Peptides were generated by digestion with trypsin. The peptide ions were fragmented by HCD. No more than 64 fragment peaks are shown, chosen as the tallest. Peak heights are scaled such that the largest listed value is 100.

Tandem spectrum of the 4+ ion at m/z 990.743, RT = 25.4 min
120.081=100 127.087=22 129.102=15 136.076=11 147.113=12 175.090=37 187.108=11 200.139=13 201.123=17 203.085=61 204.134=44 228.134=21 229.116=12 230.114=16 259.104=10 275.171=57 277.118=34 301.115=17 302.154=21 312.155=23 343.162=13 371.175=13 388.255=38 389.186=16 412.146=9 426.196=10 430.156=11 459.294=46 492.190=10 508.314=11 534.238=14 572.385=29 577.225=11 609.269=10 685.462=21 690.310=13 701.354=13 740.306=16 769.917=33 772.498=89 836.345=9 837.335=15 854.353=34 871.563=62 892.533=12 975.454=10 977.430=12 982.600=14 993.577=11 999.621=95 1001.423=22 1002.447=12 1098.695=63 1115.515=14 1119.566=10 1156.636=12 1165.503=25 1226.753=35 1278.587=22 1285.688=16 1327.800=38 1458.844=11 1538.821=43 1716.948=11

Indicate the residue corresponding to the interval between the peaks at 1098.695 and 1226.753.
The two peaks differ by 128.058; this matches glutamine (Q), residue mass 128.059.

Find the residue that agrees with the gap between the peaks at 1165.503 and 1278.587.
The difference is 113.084, which corresponds to leucine or isoleucine (L/I), residue mass 113.084.

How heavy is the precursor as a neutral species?
Taking the proton mass 1.00728 off the m/z and then multiplying by 4 gives 3958.943 Da.

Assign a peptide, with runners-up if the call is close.
AMVSYGMNPVDLFEANDLFESGNMTQVQVSLLALAGK
Match confidence: 90%

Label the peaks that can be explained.
  147.113 y1
  204.134 y2
  275.171 y3
  388.255 y4
  459.294 y5
  572.385 y6
  685.462 y7
  772.498 y8
  871.563 y9
  999.621 y10
  1098.695 y11
  1226.753 y12
  1327.800 y13
  1458.844 y14
  1716.948 y17
  203.085 b2
  302.154 b3
  389.186 b4
  609.269 b6
  740.306 b7
  854.353 b8
  1165.503 b11
  1278.587 b12
  129.102 y1-H2O
  187.108 y2-NH3
  982.600 y10-NH3
  371.175 b4-H2O
  534.238 b5-H2O
  836.345 b8-H2O
  837.335 b8-NH3
  175.090 a2
  200.139 internal QV-CO
  201.123 internal SL
  228.134 internal QV
  230.114 internal TQ
  259.104 internal SGN
  277.118 internal FE
  301.115 internal AND
  312.155 internal PVD
  343.162 internal NDL
  426.196 internal NPVD
  430.156 internal EAND
  701.354 internal PVDLFE
  120.081 imm. F
  136.076 imm. Y
Further peaks fit a co-eluting peptide: EVTSDSGSIVVSGLTPGVEYTYTIQVLR (3+, m/z 990.85): y8 993.577, y9 1156.636, y10 1285.688, y13 1538.821